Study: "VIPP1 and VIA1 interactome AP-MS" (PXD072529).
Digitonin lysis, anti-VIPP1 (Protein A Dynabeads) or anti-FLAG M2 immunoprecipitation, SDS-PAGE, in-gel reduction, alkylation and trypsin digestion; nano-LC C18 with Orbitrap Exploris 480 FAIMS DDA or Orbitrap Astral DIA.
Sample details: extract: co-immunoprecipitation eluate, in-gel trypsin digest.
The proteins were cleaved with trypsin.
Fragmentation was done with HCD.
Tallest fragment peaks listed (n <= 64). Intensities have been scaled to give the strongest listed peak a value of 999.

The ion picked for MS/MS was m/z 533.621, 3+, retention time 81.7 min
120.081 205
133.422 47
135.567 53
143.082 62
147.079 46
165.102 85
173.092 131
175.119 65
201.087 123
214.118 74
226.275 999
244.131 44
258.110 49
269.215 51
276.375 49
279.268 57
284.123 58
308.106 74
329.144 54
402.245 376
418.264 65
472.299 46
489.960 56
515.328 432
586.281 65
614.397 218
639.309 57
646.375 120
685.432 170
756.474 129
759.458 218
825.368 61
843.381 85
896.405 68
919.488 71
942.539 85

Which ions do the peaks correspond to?
143.082 is internal AA; 173.092 is a2; 175.119 is y1; 201.087 is b2; 214.118 is internal AAA; 258.110 is internal AGE; 284.123 is b3-H2O; 329.144 is internal AAGE; 402.245 is y4; 515.328 is y5; 586.281 is b7; 614.397 is y6; 639.309 is b8-H2O; 685.432 is y7; 756.474 is y8; 825.368 is b10-H2O; 843.381 is b10; 896.405 is b11-H2O; 942.539 is y10

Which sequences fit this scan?
AETAAAAAGEAAVLGGLR (prob. 99%)